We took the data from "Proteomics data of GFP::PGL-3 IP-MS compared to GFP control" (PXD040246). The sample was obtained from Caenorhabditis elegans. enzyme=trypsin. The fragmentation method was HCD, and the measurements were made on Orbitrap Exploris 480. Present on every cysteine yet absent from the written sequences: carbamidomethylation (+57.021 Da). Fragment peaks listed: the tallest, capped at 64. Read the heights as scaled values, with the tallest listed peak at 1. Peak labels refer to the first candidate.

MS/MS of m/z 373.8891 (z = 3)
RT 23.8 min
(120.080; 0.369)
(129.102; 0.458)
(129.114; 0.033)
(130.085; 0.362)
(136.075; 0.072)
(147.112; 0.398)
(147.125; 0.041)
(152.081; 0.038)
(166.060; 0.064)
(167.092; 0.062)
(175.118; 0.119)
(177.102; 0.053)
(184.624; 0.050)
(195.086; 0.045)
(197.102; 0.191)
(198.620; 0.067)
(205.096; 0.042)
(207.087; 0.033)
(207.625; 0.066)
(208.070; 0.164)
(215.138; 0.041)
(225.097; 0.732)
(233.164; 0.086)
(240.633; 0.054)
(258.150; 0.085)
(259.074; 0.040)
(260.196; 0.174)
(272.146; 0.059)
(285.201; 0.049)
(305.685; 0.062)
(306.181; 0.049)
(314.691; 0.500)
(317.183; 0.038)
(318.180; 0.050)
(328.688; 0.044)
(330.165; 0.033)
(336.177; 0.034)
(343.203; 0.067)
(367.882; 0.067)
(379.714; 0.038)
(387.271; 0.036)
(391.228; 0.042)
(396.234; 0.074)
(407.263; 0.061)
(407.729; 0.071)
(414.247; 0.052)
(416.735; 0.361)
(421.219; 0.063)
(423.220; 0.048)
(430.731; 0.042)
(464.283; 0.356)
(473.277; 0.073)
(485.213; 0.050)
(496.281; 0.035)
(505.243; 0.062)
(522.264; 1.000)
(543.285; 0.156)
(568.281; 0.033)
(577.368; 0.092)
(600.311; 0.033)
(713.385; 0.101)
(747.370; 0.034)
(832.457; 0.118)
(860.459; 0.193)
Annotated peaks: 129.102 is y1-H2O, 147.112 is y1, 120.080 is imm. F, 130.085 is y1-NH3, 464.283 is y4, 860.459 is b7, 260.196 is y2, 543.285 is b4, 713.385 is b6, 577.368 is y5, 396.234 is b3-H2O, 198.620 is b3-H2O^2, 367.882 is prec-H2O^3, 207.625 is b3^2, 407.263 is y3, 272.146 is b4^2, 414.247 is b3, 318.180 is int LGF, 285.201 is b2, 328.688 is b5^2, 430.731 is b7^2, 129.114 is a1
Potential peptides:
- RKEELGFLK (99%)
Elemental formula: C51H86N14O14
Calculated mass: 1118.6448 Da
Precursor mass error: +0.6 ppm
Share of listed intensity explained: 40%
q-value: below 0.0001
Source protein: Dynein heavy chain 7, axonemal (CELE_W05H9.2, Q23178)
Location: 293-301
Precursor neutral mass: 1118.645 Da